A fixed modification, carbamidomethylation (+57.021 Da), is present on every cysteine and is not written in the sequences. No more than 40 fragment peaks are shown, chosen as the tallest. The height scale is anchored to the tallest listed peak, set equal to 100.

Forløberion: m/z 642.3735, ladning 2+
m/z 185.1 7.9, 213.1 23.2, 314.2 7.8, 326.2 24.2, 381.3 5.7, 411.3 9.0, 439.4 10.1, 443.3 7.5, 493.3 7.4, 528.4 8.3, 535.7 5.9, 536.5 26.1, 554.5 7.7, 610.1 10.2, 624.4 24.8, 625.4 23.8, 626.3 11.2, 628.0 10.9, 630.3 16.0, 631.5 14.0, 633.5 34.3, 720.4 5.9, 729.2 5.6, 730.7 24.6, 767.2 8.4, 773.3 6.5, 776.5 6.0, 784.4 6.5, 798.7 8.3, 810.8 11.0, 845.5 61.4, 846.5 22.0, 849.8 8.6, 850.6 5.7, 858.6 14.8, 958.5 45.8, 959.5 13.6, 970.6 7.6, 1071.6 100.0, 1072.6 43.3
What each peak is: y(2) +YK(+4) (314.2), y(3) +E (443.3), y(7) (845.5), y(8) +L (958.5), y(9) +L (1071.6), b(2) +IV (213.1), b(3) +L (326.2), b(4) +L (439.4), b(5) +D (554.5), b(9) (970.6), a(2) (185.1), a(4) (411.3), y(9)^2 or b(5)-H2O (536.5), precursor-H2O^2 (633.5), y(7) isotope (846.5), y(8) isotope (959.5), y(9) isotope (1072.6)
Top hit: IVLLDSSLEYK(+4)
Assignment confidence: confident, 99%
Cleavages seen: 6 of 10
Taxon: Homo sapiens
Residues the ladder does not order: I1-V2, S6-L8, Y10-K11

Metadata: Sample species: Homo sapiens. Conditions of this sample: strain: Flp-In T-REx 293; material: cells; time: 3 h induction. Enzyme used for proteolysis: trypsin. Spectrometer: LTQ Orbitrap Elite. Fragments were measured at unit resolution, so match them within 0.5 m/z.